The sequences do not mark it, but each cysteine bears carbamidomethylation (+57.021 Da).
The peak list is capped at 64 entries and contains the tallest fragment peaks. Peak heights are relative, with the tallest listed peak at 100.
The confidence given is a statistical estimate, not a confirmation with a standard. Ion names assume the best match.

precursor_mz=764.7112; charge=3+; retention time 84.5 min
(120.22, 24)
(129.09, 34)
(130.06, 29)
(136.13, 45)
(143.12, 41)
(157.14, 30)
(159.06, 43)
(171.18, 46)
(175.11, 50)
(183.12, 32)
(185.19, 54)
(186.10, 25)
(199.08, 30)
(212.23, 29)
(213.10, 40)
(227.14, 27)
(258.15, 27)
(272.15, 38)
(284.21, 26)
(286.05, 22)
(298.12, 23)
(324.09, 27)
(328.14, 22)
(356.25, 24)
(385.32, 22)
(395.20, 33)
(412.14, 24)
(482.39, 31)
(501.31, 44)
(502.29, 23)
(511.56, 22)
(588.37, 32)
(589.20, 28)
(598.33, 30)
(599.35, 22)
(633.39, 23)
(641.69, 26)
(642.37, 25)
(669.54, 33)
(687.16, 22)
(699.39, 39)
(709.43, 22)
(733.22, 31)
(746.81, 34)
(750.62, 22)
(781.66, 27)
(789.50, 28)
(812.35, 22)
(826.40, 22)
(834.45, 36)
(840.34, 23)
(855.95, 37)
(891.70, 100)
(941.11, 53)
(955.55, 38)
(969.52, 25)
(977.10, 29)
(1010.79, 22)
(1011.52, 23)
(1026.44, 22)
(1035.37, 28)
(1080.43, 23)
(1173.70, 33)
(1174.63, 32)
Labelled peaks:
y1 +R: 175.11
y4 +HGL: 482.39
y5 +C: 642.37
y7 +IA: 826.40
y8 +E: 955.55
y13^2: 746.81
y15^2 +AF: 855.95
y16^2 +A: 891.70
y17^2 +V: 941.11
b2 +NP: 212.23
b4 +EA: 412.14
b13^2: 669.54
y1-18: 157.14
b3-17: 324.09
b15-18^2: 781.66
immonium F: 120.22
Top candidate: NPEAVAAFTELGHEIACHGLR, almost certain, 99%
Explained intensity: 29%
Bonds covered: 10 of 20
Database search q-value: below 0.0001
From protein: Polysaccharide deacetylase family protein (MSMEG_5728, A0R473)
Protein positions: 106-126
Species: Mycolicibacterium smegmatis

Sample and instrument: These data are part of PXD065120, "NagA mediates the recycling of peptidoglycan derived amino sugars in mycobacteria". The biological material was derived from Mycolicibacterium smegmatis. Conditions of this sample: material: whole cells; medium: Middlebrook 7H9; time: mid-exponential phase (OD600 0.8); genotype: wild type. Enzyme used for proteolysis: trypsin. For these measurements the instrument was Orbitrap Fusion. Expect fragment mass errors of up to 0.5 m/z.